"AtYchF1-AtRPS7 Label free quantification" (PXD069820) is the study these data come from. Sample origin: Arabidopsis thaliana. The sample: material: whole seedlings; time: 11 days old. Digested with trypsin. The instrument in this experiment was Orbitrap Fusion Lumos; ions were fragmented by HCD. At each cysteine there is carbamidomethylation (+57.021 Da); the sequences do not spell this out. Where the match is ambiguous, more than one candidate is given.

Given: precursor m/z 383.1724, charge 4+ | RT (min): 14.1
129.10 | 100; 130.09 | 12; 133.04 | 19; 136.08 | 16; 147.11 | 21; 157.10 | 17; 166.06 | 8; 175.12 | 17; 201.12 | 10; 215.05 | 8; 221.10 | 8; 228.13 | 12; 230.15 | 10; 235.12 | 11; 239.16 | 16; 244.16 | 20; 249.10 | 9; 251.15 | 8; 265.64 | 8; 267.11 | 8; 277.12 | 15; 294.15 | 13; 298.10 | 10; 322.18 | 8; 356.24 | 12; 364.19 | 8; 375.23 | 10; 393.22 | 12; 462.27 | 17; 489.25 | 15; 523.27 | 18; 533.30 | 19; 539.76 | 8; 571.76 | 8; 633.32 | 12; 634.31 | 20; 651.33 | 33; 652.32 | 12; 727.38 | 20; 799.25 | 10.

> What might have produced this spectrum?
ACGVCHSDLHVM[Oxidation]K [99%]

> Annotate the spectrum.
y1-H2O 129.10
y1 147.11
Imm-C(cam) 133.04
y2-NH3 277.12
y2 294.15
y3 393.22
y1-NH3 130.09
y2-CH4SO 230.15
y5^2+ 322.18
y4^2+ 265.64
y9-CH4SO^2+ 539.76
y9^2+ 571.76